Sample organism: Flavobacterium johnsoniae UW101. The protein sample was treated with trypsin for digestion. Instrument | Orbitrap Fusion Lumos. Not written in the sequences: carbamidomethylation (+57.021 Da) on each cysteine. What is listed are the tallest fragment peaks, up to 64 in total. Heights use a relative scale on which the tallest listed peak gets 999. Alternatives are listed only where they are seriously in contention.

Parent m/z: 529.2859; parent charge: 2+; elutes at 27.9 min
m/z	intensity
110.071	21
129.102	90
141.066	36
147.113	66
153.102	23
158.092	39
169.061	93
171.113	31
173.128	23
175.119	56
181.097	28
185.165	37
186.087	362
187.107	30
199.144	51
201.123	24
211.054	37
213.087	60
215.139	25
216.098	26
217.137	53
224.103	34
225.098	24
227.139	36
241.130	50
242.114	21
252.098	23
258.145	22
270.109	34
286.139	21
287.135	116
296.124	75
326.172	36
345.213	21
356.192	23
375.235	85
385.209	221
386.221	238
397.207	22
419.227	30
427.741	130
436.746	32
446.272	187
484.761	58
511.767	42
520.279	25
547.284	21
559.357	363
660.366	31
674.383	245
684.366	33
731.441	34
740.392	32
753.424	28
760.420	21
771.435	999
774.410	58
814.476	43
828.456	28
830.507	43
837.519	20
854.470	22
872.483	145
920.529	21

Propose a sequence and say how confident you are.
ANTPDLASIR
Reliability: 99%

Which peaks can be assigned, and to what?
y(7) = 771.435, y(5) = 559.357, b(2) = 186.087, y(6) = 674.383, y(7)²⁺ = 386.221, y(4) = 446.272, y(8) = 872.483, y(8)-H2O²⁺ = 427.741, b(3) = 287.135, b(2)-NH3 = 169.061, y(3) = 375.235, int PD = 213.087, y(9)-H2O²⁺ = 484.761, y(1) = 175.119, a(2) = 158.092, int PDL = 326.172, b(3)-NH3 = 270.109, y(8)²⁺ = 436.746, y(7)-H2O = 753.424, int NT = 216.098, prec-H2O²⁺ = 520.279, int SI = 201.123, int SI-CO = 173.128, y(8)-H2O = 854.470, int PDLA = 397.207

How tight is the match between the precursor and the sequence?
Theoretical m/z = 529.2855, thus error = +0.8 ppm.

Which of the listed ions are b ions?
b2 and b3.

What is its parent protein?
Uncharacterized protein (Fjoh_1080, A5FL04), residues 14 to 23.